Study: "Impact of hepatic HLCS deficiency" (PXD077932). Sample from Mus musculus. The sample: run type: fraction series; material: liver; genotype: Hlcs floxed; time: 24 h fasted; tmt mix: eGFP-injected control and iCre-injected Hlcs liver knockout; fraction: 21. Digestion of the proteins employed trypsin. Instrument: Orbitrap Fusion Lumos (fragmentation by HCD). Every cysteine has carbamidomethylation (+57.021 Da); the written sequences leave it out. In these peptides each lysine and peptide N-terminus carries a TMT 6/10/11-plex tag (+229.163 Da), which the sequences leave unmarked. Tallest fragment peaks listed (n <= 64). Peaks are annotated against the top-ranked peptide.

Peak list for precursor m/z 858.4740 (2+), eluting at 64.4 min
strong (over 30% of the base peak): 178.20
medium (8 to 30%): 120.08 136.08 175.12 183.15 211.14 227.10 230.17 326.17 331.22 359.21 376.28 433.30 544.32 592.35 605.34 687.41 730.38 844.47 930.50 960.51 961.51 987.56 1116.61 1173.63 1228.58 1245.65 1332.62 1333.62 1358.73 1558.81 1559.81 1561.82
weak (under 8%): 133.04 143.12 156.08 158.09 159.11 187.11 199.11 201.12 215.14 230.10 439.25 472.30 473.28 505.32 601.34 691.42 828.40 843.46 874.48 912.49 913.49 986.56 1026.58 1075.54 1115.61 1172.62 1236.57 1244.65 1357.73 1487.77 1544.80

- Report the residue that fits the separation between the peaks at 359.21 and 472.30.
  Gap of 113.09 observed, consistent with residue mass 113.08 for leucine or isoleucine (L/I).

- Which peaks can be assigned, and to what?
  175.12 y1 +R | 473.28 y4 +QGI | 544.32 y5 +A | 986.56 y9 | 1115.61 y10 +E | 1244.65 y11 +E | 1357.73 y12 +L | 359.21 b1 +E | 472.30 b2 +L | 601.34 b3 +E | 730.38 b4 +E | 843.46 b5 +L | 930.50 b6 +S | 1172.62 b8 +LE | 158.09 y1-17 | 912.49 b6-18 | 331.22 a1 | 230.17 cleaved tag | 1245.65 y11 iso1

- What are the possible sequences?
  ELEELSLEAQGIR, 99%